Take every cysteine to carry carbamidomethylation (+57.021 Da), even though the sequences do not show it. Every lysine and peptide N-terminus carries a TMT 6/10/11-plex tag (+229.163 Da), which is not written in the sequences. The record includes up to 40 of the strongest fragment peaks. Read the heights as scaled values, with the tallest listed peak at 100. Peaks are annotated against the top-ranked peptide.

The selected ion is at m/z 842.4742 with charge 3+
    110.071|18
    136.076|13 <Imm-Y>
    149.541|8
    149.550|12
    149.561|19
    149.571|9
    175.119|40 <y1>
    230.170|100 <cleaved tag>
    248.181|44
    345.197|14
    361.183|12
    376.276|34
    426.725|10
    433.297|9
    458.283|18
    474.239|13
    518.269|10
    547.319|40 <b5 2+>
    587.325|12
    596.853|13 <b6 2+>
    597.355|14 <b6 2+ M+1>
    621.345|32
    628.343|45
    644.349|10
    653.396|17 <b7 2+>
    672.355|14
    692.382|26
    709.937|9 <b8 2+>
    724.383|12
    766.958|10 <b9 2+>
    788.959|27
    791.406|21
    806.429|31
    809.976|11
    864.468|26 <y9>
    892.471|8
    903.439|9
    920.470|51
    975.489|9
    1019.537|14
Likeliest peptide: YIKDDVILNEPPANAPAAR - 0.90
Calculated monoisotopic mass: 2524.4055 Da | Mass error: -1.9 ppm | Measured neutral mass: 2524.401 Da | Order taken from the database: Y1-D5, P11-A18

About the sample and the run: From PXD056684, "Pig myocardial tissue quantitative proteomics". Sample: Sus scrofa domesticus. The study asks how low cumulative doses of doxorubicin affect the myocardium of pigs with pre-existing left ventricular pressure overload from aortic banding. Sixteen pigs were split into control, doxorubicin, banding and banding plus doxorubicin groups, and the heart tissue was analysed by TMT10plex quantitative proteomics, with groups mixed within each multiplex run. Experimental condition: strain: Large White; material: myocardial tissue. For digestion, trypsin was used. Instrument: Orbitrap Fusion; fragmentation: HCD.